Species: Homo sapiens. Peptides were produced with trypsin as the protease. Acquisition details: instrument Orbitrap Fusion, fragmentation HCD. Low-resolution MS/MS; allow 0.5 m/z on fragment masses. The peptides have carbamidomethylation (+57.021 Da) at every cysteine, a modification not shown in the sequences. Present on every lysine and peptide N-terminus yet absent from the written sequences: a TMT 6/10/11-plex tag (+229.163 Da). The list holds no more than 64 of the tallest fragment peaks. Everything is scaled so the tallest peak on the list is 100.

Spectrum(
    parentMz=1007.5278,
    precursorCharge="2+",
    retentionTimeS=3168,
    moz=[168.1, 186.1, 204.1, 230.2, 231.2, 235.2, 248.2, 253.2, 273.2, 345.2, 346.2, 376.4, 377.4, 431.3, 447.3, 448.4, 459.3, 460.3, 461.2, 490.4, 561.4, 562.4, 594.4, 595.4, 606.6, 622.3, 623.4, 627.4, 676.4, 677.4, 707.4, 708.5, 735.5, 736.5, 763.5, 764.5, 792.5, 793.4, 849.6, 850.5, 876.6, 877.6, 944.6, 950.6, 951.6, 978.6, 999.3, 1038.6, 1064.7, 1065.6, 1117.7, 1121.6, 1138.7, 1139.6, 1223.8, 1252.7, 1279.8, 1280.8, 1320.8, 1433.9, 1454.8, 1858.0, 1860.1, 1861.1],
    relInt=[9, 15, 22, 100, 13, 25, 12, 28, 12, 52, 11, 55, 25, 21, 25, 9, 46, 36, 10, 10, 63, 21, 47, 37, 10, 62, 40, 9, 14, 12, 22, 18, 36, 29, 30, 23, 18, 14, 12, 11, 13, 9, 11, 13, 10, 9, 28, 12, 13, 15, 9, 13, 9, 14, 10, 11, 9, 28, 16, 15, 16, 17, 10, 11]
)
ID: DNYLGGTSTISDNAK, probability 99%
Modifications: only the fixed ones; Formula: C80[13C]8H142N20[15N]2O31; Error: -0.5 ppm; Bond coverage: 13 of 14; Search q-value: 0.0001; Species: Homo sapiens; Order taken from the database: S8-T9
Peak annotations:
  345.2 b1
  376.4 y1
  431.3 a2
  447.3 y2
  448.4 y2 iso1
  459.3 b2
  561.4 y3
  562.4 y3 iso1
  594.4 a3
  622.3 b3
  676.4 y4
  707.4 a4
  735.5 b4
  763.5 y5
  792.5 b5
  849.6 b6
  876.6 y6
  877.6 y6 iso1
  950.6 b7
  1064.7 y8
  1121.6 b9-NH3
  1138.7 b9
  1279.8 y11
  1320.8 b11-H2O